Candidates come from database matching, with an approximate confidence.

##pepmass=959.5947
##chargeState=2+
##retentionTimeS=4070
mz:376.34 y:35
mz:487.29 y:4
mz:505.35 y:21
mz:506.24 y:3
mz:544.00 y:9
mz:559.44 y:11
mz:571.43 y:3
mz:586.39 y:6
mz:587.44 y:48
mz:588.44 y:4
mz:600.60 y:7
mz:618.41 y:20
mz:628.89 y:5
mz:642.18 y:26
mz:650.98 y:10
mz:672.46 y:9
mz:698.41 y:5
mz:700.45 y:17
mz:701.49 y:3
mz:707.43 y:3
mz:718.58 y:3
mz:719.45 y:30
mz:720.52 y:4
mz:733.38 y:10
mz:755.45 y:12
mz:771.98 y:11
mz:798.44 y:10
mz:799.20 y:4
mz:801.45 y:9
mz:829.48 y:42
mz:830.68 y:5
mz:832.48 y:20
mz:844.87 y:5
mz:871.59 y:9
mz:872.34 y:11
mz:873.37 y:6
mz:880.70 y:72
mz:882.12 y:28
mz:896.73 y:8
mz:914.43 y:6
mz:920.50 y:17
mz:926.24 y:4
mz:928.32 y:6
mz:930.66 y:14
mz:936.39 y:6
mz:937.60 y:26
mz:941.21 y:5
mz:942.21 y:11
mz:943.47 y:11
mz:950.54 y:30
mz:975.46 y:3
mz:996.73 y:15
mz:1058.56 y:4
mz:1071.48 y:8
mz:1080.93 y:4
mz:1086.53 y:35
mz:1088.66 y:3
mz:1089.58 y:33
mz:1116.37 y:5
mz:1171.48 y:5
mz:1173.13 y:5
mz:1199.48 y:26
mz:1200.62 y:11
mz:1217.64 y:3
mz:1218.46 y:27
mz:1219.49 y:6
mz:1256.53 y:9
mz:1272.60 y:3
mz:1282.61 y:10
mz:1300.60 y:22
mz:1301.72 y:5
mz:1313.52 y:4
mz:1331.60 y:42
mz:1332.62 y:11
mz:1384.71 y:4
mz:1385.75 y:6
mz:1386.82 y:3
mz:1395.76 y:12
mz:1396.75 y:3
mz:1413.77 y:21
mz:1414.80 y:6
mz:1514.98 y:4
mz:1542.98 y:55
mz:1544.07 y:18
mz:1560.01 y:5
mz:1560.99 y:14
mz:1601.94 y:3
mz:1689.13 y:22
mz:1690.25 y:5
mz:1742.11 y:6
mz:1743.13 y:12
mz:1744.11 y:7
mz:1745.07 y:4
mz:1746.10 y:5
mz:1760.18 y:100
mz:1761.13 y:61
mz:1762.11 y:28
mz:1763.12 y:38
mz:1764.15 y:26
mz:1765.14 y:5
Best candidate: [TMT6plex]-K[TMT6plex]IEEQLTLEK[TMT6plex] (99%)
Calculated mass: 1917.1755 Da
Share of listed intensity explained: 49%
Cleavages seen: 8 of 9
Species: Homo sapiens
Measured neutral mass: 1917.175 Da
Stretches of unproven order: E4-Q5
Peaks accounted for:
m/z 376.34: y1 +K[TMT6plex]
m/z 505.35: y2 +E
m/z 618.41: y3 +L
m/z 719.45: y4 +T
m/z 832.48: y5 +L
m/z 1089.58: y7 +EQ
m/z 1218.46: y8 +E
m/z 1331.60: y9 +I
m/z 587.44: b1 +[TMT6plex]-K[TMT6plex]
m/z 700.45: b2 +I
m/z 829.48: b3 +E
m/z 1086.53: b5 +EQ
m/z 544.00: b5++
m/z 1199.48: b6 +L
m/z 1300.60: b7 +T
m/z 650.98: b7++
m/z 1413.77: b8 +L
m/z 1542.98: b9 +E
m/z 771.98: b9++
m/z 487.29: y2-H2O
m/z 943.47: y6-NH3
m/z 1071.48: y7-H2O
m/z 1282.61: b7-H2O
m/z 1395.76: b8-H2O
m/z 559.44: a1
m/z 672.46: a2
m/z 801.45: a3
m/z 930.66: a4
m/z 1058.56: a5
m/z 950.54: precursor-H2O++
m/z 506.24: y2 isotope
m/z 588.44: b1 isotope
m/z 720.52: y4 isotope
m/z 830.68: b3 isotope
m/z 1200.62: b6 isotope
m/z 1219.49: y8 isotope
m/z 1301.72: b7 isotope
m/z 1332.62: y9 isotope
m/z 1414.80: b8 isotope
m/z 1544.07: b9 isotope

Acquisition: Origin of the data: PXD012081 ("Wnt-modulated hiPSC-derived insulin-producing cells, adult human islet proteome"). Sample organism: Homo sapiens. Sample conditions: run type: fraction series; material: hiPSC-derived pancreatic endocrine cells and adult pancreatic islets (mixed in TMT pool); extract: basic pH reversed-phase peptide fraction. Proteins were cut into peptides with trypsin. Acquisition: CID on Orbitrap Fusion. Low-resolution MS/MS; allow 0.5 m/z on fragment masses.